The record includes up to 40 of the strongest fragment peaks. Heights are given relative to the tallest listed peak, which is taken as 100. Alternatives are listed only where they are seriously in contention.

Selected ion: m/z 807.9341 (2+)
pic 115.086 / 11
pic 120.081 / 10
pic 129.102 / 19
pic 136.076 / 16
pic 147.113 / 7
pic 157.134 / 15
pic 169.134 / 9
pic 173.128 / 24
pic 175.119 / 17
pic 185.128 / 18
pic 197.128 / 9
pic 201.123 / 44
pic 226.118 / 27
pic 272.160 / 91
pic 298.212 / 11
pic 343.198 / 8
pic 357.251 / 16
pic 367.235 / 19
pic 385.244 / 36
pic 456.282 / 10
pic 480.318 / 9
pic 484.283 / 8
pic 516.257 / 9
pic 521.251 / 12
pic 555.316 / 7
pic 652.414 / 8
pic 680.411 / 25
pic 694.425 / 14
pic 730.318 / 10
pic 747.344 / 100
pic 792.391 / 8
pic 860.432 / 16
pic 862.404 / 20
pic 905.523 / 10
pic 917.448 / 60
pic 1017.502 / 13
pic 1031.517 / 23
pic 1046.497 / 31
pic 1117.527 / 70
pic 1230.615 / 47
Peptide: SIAIIAEGIPENMTR
Estimated probability: 0.99
Competing matches: none close
Modifications: none; Elemental formula: C69H119N19O23S; Monoisotopic mass: 1613.8447 Da; Error: +5.5 ppm; Bonds covered: 10 of 14; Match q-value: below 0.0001; Species: Diaphorina citri; Neutral mass: 1613.854 Da
Peak annotations: 157.134 = int IA-CO, 173.128 = a2, 175.119 = y1, 185.128 = int IA, 201.123 = b2, 272.160 = b3, 298.212 = int IAI, 357.251 = a4, 367.235 = b4-H2O, 385.244 = b4, 480.318 = b5-H2O, 521.251 = y4, 730.318 = y6-NH3, 747.344 = y6, 860.432 = y7, 917.448 = y8, 1046.497 = y9, 1117.527 = y10, 1230.615 = y11

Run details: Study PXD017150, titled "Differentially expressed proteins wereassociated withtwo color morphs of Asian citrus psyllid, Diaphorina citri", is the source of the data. Sample from Diaphorina citri. Cleaved with trypsin. The peptides were measured on Q Exactive.